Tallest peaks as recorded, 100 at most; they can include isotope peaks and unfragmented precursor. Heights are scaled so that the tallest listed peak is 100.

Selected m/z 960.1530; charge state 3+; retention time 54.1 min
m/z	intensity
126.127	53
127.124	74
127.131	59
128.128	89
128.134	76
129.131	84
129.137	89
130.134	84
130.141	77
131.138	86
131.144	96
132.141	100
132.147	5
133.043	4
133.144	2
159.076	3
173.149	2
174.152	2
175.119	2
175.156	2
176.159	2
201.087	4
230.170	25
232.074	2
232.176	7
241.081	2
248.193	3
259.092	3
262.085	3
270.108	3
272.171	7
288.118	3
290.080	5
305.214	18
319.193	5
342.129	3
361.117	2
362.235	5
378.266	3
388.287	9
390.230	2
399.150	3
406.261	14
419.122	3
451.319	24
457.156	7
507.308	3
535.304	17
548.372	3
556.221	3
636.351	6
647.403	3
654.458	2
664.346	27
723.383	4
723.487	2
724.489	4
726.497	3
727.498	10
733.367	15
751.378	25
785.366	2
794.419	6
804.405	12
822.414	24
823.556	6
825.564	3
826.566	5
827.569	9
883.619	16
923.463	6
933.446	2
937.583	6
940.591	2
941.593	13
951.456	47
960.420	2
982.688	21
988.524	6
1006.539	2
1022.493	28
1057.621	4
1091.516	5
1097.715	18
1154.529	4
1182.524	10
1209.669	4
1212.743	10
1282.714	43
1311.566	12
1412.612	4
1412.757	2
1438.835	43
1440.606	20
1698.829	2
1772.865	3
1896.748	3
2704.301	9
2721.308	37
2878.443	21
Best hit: (tmtpro)-TEESAEAC(cam)EEPEDDVK(tmtpro)K(tmtpro)
Estimated probability: 0.99
Elemental formula: C102[13C]21H199N23[15N]6O46S; Theoretical neutral mass: 2877.4371 Da; Error: +0.0 ppm; Matched intensity: 85%; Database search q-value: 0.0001; Species: Mus musculus; Measured neutral mass: 2877.437 Da; Order not shown by the fragments: P11-E12
Assignments: 451.319: y1 | 883.619: y2 | 982.688: y3 | 1097.715: y4 | 1212.743: y5 | 1438.835: y7 | 406.261: b1 | 535.304: b2 | 664.346: b3 | 751.378: b4 | 822.414: b5 | 951.456: b6 | 1022.493: b7 | 1182.524: b8 | 1311.566: b9 | 1440.606: b10 | 1896.748: b14 | 733.367: b4-H2O | 804.405: b5-H2O | 933.446: b6-H2O | 378.266: a1 | 507.308: a2 | 636.351: a3 | 723.383: a4 | 794.419: a5 | 923.463: a6 | 1154.529: a8 | 1412.612: a10 | 2878.443: precursor | 159.076: internal-SA | 201.087: internal-AE | 232.074: internal-AC(cam) | 241.081: internal-EE-H2O | 259.092: internal-EE | 262.085: internal-C(cam)E-CO | 270.108: internal-ESA-H2O | 288.118: internal-ESA | 290.080: internal-C(cam)E | 342.129: internal-PED | 361.117: internal-EAC(cam) | 419.122: internal-C(cam)EE | 457.156: internal-PEDD | 556.221: internal-PEDDV | 647.403: internal-DVK(tmtpro) | 988.524: internal-PEDDVK(tmtpro) | 133.043: imm(C(cam)) | 305.214: whole tag | 126.127: reporter | 127.124: reporter | 127.131: reporter | 128.128: reporter | 128.134: reporter | 129.131: reporter | 129.137: reporter | 130.134: reporter | 130.141: reporter | 131.138: reporter | 131.144: reporter | 132.141: reporter | 132.147: reporter | 133.144: reporter

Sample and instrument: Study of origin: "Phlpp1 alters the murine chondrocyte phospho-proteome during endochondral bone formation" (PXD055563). Organism(s): Mus musculus. Recorded for this sample: material: chondrocytes; extract: total protein (unenriched); fraction: 10. Digested with trypsin. Tandem mass spectra were obtained on Orbitrap Fusion Lumos.